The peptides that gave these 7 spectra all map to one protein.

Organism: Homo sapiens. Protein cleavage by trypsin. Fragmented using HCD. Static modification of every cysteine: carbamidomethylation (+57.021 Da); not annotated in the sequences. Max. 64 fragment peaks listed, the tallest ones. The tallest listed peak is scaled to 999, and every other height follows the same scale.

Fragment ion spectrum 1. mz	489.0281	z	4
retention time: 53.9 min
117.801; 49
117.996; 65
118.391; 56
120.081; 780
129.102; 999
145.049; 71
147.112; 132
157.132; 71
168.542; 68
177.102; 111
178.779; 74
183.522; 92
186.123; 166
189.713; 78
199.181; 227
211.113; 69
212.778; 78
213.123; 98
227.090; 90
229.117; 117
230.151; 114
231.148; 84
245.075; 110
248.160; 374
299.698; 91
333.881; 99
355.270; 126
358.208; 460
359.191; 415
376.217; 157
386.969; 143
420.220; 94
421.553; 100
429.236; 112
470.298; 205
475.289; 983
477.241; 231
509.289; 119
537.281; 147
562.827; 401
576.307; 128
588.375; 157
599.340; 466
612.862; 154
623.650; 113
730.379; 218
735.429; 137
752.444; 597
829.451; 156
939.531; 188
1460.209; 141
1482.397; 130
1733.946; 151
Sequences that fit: {"KLIDEMVGKGFFLVQTK": 0.99}
Fragment annotation: {"y1": 147.112, "y2": 248.160, "y3": 376.217, "y4": 475.289, "y5": 588.375, "y6": 735.429, "y8": 939.531, "y10 2+": 562.827, "b3": 355.270, "b4": 470.298, "b5": 599.340, "b6": 730.379, "b7": 829.451, "y1-H2O": 129.102, "y2-H2O": 230.151, "y3-H2O": 358.208, "y3-NH3": 359.191, "int(GK)": 186.123, "int(ID)": 229.117, "int(DE)": 245.075, "F immonium": 120.081}

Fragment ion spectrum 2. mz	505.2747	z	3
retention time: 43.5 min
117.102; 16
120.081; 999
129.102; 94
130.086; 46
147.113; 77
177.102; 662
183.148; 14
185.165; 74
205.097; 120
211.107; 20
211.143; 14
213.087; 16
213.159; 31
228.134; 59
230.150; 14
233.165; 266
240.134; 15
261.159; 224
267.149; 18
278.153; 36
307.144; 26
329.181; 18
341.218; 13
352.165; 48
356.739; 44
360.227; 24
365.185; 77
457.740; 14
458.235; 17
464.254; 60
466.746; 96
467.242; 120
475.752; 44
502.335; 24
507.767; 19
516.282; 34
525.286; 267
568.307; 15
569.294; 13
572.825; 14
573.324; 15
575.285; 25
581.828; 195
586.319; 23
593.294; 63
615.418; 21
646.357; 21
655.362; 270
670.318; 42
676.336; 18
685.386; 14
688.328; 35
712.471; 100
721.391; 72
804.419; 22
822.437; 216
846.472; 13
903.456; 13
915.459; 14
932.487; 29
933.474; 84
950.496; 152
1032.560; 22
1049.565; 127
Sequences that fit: {"GFFLVQTKEVSMK": 0.99}
Fragment annotation: {"y1": 147.113, "y2": 278.153, "y3": 365.185, "y4": 464.254, "y5": 593.294, "y6": 721.391, "y7": 822.437, "y8": 950.496, "y8 2+": 475.752, "y9": 1049.565, "y9 2+": 525.286, "y10 2+": 581.828, "y11 2+": 655.362, "b2": 205.097, "b3": 352.165, "y1-H2O": 129.102, "y1-NH3": 130.086, "y5-H2O": 575.285, "y8-H2O": 932.487, "y8-NH3": 933.474, "y8-H2O 2+": 466.746, "y8-NH3 2+": 467.242, "y9-H2O 2+": 516.282, "y10-H2O 2+": 572.825, "y11-H2O 2+": 646.357, "b9-H2O": 1032.560, "a2": 177.102, "int(LV-CO)": 185.165, "int(LV)": 213.159, "int(VQ)": 228.134, "int(TK)": 230.150, "int(FL-CO)": 233.165, "int(FL)": 261.159, "int(VQT)": 329.181, "int(LVQ)": 341.218, "int(FLV)": 360.227, "F immonium": 120.081, "y10-H2O 2+ iso1": 573.324}

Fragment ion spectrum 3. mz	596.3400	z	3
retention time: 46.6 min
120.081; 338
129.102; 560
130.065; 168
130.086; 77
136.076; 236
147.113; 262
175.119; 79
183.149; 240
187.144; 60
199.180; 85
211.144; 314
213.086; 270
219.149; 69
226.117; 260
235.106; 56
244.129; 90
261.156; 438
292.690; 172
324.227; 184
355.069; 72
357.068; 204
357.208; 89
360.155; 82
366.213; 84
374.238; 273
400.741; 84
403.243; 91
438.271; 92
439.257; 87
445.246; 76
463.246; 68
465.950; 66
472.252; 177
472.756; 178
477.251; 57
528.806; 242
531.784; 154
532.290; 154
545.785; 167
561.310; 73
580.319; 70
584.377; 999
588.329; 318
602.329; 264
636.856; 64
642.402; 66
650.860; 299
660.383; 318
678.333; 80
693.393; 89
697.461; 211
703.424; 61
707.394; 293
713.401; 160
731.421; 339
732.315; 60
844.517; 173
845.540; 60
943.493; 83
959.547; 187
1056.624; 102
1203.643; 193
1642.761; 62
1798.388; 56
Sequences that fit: {"VFREKAPDFLPLLNK": 0.90}
Fragment annotation: {"y1": 147.113, "y2": 261.156, "y3": 374.238, "y5": 584.377, "y5 2+": 292.690, "y6": 697.461, "y7": 844.517, "y8": 959.547, "y9": 1056.624, "y9 2+": 528.806, "b3": 403.243, "b4": 532.290, "b5": 660.383, "b6": 731.421, "b6 2+": 366.213, "b8": 943.493, "b8 2+": 472.252, "b9 2+": 545.785, "b10": 1203.643, "b10 2+": 602.329, "b11 2+": 650.860, "b12 2+": 707.394, "y1-H2O": 129.102, "y1-NH3": 130.086, "y2-NH3": 244.129, "y3-NH3": 357.208, "b6-H2O": 713.401, "b8-H2O 2+": 463.246, "a2": 219.149, "a6": 703.424, "int(LP-CO)": 183.149, "int(LP)": 211.144, "int(PD)": 213.086, "int(LPL)": 324.227, "int(PDF)": 360.155, "int(PLLN)": 438.271, "int(FREK)": 561.310, "F immonium": 120.081, "b8 2+ iso1": 472.756}

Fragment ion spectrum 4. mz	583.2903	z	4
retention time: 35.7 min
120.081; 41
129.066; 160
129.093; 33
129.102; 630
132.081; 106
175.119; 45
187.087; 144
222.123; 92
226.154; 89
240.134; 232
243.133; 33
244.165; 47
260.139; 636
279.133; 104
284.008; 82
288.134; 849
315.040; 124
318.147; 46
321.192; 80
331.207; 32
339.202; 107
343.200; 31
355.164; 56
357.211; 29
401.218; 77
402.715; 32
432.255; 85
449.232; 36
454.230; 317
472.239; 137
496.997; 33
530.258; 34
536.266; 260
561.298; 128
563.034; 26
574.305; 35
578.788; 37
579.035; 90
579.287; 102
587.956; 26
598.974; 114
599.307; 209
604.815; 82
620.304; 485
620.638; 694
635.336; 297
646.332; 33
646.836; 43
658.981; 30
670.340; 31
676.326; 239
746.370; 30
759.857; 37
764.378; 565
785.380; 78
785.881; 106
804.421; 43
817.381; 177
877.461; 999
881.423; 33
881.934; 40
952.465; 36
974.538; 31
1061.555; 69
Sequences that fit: {"EKVDPKDYM(ox)FSGLKDETVGR": 0.99}
Fragment annotation: {"y1": 175.119, "y3": 331.207, "y4": 432.255, "y5": 561.298, "y6": 676.326, "y7": 804.421, "y7 2+": 402.715, "y9": 974.538, "y10": 1061.555, "y11 2+": 604.815, "y13 2+": 759.857, "y14 2+": 817.381, "y15 2+": 881.423, "y15 3+": 587.956, "y16 3+": 620.304, "b3": 357.211, "b4": 472.239, "y14-CH4SO 2+": 785.380, "b2-H2O": 240.134, "b3-H2O": 339.202, "b4-H2O": 454.230, "precursor-H2O 4+": 578.788, "precursor-NH3 4+": 579.035, "int(KVD)": 343.200, "F immonium": 120.081, "precursor-NH3 4+ iso1": 579.287, "y16 3+ iso1": 620.638, "y14-CH4SO 2+ iso1": 785.881}

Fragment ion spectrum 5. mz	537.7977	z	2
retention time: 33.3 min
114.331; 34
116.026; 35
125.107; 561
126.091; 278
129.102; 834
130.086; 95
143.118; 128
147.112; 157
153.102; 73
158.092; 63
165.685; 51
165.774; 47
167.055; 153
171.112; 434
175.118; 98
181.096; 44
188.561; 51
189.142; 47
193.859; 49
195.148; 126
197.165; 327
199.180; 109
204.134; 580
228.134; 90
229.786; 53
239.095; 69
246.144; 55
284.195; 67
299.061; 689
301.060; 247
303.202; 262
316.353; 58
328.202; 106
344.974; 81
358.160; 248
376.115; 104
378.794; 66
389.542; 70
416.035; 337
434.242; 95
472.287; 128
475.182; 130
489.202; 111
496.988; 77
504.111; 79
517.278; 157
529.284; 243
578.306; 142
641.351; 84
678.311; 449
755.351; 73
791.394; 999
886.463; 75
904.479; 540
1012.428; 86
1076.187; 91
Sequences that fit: {"(ac)-KLIDEMVGK": 0.99}
Fragment annotation: {"y1": 147.112, "y2": 204.134, "y3": 303.202, "y4": 434.242, "y6": 678.311, "y7": 791.394, "y8": 904.479, "b1": 171.112, "b2": 284.195, "b5": 641.351, "y1-H2O": 129.102, "y1-NH3": 130.086, "y8-H2O": 886.463, "a1": 143.118, "precursor-NH3 2+": 529.284, "int(IDE)": 358.160, "int(DEM)": 376.115, "int(DEMV)": 475.182, "int(IDEM)": 489.202}

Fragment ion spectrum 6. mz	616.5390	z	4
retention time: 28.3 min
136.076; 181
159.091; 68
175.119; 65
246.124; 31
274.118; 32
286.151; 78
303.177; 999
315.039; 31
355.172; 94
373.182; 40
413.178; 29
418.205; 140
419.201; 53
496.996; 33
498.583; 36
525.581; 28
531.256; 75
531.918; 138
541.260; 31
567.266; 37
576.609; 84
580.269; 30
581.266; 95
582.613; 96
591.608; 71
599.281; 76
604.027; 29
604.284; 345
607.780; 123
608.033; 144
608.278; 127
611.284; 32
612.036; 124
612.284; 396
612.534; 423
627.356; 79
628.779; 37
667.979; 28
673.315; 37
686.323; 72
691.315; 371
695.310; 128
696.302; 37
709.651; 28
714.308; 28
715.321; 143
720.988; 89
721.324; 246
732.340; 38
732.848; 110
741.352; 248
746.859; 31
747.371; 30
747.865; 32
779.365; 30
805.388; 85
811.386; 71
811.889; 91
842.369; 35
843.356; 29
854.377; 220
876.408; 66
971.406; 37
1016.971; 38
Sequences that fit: {"ESRPENEEERPKQYSWDQR": 0.99}
Fragment annotation: {"y1": 175.119, "y2": 303.177, "y3": 418.205, "y4": 604.284, "y5": 691.315, "y6": 854.377, "y11 2+": 746.859, "y12 2+": 811.386, "y12 3+": 541.260, "b3": 373.182, "b5": 599.281, "b7": 842.369, "b8": 971.406, "b10 2+": 628.779, "b12 2+": 741.352, "b13 2+": 805.388, "b14 3+": 591.608, "b17 3+": 720.988, "y2-NH3": 286.151, "b3-H2O": 355.172, "b5-H2O": 581.266, "b6-H2O": 695.310, "b12-H2O 2+": 732.340, "precursor-H2O 4+": 612.036, "precursor-NH3 4+": 612.284, "int(SW-CO)": 246.124, "int(SW)": 274.118, "Y immonium": 136.076, "W immonium": 159.091, "precursor-NH3 4+ iso1": 612.534, "y12 2+ iso1": 811.889}

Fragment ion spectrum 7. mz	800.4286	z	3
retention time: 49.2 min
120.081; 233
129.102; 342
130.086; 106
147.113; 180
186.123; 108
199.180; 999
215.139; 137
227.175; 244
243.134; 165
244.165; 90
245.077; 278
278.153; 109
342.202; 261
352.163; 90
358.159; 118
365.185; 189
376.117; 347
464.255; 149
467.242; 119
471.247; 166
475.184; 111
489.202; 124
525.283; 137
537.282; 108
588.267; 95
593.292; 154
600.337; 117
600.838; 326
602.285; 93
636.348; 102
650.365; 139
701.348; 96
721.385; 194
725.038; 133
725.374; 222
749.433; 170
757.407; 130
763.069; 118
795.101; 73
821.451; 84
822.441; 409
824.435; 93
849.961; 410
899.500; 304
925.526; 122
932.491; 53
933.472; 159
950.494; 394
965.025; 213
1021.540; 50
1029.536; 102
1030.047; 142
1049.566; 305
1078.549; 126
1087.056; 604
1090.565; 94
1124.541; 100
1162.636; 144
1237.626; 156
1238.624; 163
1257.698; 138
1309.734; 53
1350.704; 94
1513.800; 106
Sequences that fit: {"LIDEMVGKGFFLVQTKEVSMK": 0.99}
Fragment annotation: {"y1": 147.113, "y2": 278.153, "y3": 365.185, "y4": 464.255, "y5": 593.292, "y6": 721.385, "y7": 822.441, "y8": 950.494, "y9": 1049.566, "y9 2+": 525.283, "y10": 1162.636, "y11": 1309.734, "y13": 1513.800, "y13 2+": 757.407, "y14 2+": 821.451, "y15 2+": 849.961, "y16 2+": 899.500, "y17 2+": 965.025, "y18 2+": 1029.536, "y19 2+": 1087.056, "y19 3+": 725.038, "b2": 227.175, "b3": 342.202, "b4": 471.247, "b5": 602.285, "b6": 701.348, "b10": 1090.565, "b11": 1237.626, "b12": 1350.704, "y1-H2O": 129.102, "y1-NH3": 130.086, "y8-H2O": 932.491, "y8-NH3": 933.472, "y8-NH3 2+": 467.242, "y19-NH3 2+": 1078.549, "a2": 199.180, "int(GK)": 186.123, "int(DE)": 245.077, "int(GFF)": 352.163, "int(IDE)": 358.159, "int(DEM)": 376.117, "int(DEMV)": 475.184, "int(IDEM)": 489.202, "F immonium": 120.081, "y19 3+ iso1": 725.374, "b11 iso1": 1238.624}

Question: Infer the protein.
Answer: Protein XRP2 (RP2, O75695).

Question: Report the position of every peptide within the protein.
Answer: ESRPENEEERPKQYSWDQR (14-32), EKVDPKDYMFSGLKDETVGR (33-52), KLIDEMVGK (252-260), KLIDEMVGKGFFLVQTK (252-268), LIDEMVGKGFFLVQTKEVSMK (253-273), GFFLVQTKEVSMK (261-273), VFREKAPDFLPLLNK (280-294).

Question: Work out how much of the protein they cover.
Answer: They cover 22% of the protein, 76 of its 350 residues.